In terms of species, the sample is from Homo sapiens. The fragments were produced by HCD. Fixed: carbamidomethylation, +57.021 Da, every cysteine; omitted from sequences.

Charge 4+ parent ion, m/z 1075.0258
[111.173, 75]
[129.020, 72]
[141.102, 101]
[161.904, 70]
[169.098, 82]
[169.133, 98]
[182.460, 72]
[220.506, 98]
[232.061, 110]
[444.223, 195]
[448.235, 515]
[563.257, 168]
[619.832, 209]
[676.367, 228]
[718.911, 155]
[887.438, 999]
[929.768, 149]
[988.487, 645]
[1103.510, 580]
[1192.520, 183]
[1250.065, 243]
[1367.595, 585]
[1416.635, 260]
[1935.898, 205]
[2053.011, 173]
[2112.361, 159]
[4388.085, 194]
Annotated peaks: 448.235 -> y_4 | 563.257 -> y_5 +D | 887.438 -> y_8 +PNL | 444.223 -> y_8++ | 988.487 -> y_9 +T | 1103.510 -> y_10 +D | 1192.520 -> y_20++ | 1250.065 -> y_21++ +D | 1416.635 -> y_24++ +VSF | 169.098 -> b_2 +AP | 619.832 -> b_12++ | 676.367 -> b_13++ +L | 2053.011 -> b_37-NH3++ | 141.102 -> a_2
Proposed peptide: APVQSQGSQNKLLLVSFDGFRWNYDQDVDTPNLDAMAR via the M+1 peak (90%)
Mods: none
Molecular formula: C188H287N53O61S
Monoisotopic mass: 4295.0706 Da
Explained intensity: 69%
Bond coverage: 11 of 37
Taxon: Homo sapiens
Observed mass: 4296.074 Da (M+1 peak)
Residues the ladder does not order: A1-P2, V3-L12, V15-F17, G19-V28, P31-L33, A35-R38